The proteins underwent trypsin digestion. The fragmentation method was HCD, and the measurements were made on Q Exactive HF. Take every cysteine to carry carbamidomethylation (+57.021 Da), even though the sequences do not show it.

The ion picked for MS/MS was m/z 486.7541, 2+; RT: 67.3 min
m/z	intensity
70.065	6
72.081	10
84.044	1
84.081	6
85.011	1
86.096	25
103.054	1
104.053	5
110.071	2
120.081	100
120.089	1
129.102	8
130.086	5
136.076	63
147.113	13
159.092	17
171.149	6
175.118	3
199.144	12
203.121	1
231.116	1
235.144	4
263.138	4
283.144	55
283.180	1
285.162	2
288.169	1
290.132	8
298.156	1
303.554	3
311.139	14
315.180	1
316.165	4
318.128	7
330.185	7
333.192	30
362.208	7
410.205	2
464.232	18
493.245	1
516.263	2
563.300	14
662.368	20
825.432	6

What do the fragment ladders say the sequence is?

The precursor is at m/z 486.7541, its charge is 2+, and its neutral mass is 971.494 Da.

y series, C-terminal end first, starting from the mass of water plus a proton (19.018):
y1 147.113: +128.095 = K
y2 333.192: +186.079 = W
y3 464.232: +131.040 = M
y4 563.300: +99.068 = V
y5 662.368: +99.068 = V
y6 825.432: +163.064 = Y
From the last y ion up to MH+: 147.07 = F

Series: b; read from: N-terminus; start: a proton (1.007):
b2 311.139: +310.132 = a mass that would fit F + Y
b3 410.205: +99.066 = V

The matching peptide is FYVVMWK; 971.494 Da is its calculated mass.

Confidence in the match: very strong, 99%
Identified fragments: 72.081 imm(V); 84.081 imm(K-NH3); 104.053 imm(M); 120.081 imm(F); 129.102 y1-H2O; 130.086 y1-NH3; 136.076 imm(Y); 147.113 y1; 159.092 imm(W); 171.149 int. VV-CO; 199.144 int. VV; 203.121 int. VM-CO; 231.116 int. VM; 235.144 int. YV-CO; 263.138 int. YV; 283.144 a2; 290.132 int. MW-CO; 311.139 b2; 315.180 y2-H2O; 316.165 y2-NH3; 318.128 int. MW; 330.185 int. VVM; 333.192 y2; 362.208 int. YVV; 410.205 b3; 464.232 y3; 493.245 int. YVVM; 516.263 int. VVMW; 563.300 y4; 662.368 y5; 825.432 y6